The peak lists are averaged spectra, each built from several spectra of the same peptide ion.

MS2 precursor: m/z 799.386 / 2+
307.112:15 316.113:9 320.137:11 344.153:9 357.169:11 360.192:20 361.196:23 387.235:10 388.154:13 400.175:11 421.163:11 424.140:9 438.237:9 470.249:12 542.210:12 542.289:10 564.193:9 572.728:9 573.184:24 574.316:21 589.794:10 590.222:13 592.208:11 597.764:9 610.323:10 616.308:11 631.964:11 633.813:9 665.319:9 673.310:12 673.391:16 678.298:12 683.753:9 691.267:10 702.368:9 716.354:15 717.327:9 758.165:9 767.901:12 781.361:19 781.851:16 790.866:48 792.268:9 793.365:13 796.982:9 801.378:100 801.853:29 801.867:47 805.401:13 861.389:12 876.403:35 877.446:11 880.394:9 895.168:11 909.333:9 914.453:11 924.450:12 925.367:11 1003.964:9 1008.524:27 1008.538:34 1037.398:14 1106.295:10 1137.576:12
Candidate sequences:
1. MSNQETSFVTIGQR | fairly high
Formula: C66H108N20O24S
Theoretical neutral mass: 1596.7566 Da
Cleavages seen: 6 of 13
Residues the ladder does not order: M1-Q4, S7-F8, T10-I11, G12-R14
Peak annotations: 360.192 = y3, 574.316 = y5, 673.391 = y6, 1008.538 = y9, 1137.576 = y10, 590.222 = b5, 691.267 = b6, 925.367 = b8, 573.184 = b5-17, 790.866 = precursor-17^2

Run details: Sampled organism(s): Zea mays. Fragmentation technique: CID.